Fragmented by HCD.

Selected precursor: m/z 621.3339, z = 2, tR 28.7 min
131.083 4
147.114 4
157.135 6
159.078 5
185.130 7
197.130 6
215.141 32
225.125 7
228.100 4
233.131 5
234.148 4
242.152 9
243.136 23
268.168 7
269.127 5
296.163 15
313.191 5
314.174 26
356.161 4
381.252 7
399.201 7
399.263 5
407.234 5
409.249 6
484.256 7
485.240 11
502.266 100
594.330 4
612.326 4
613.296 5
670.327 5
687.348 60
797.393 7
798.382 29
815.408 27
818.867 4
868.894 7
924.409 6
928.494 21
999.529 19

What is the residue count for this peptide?
Number of residues: 12.

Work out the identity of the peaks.
147.11 y1
157.14 int(LA-CO)
185.13 int(LA)
215.14 a2
225.13 b2-H2O
234.15 y2
242.15 int(LQ)
243.14 b2
269.13 int(PGN)
296.16 b3-H2O
313.19 int(ALQ)
314.17 b3
356.16 int(PGNS)
399.20 y8-H2O^2
409.25 b4-H2O
484.26 y5-H2O
485.24 y5-NH3
502.27 y5
594.33 b6-H2O
612.33 prec-H2O^2
613.30 y6-NH3
670.33 y7-NH3
687.35 y7
797.39 y8-H2O
798.38 y8-NH3
815.41 y8
928.49 y9
999.53 y10

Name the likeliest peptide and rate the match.
ELALQGQPGNSK
Probability: 99%

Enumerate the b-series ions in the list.
b2 and b3.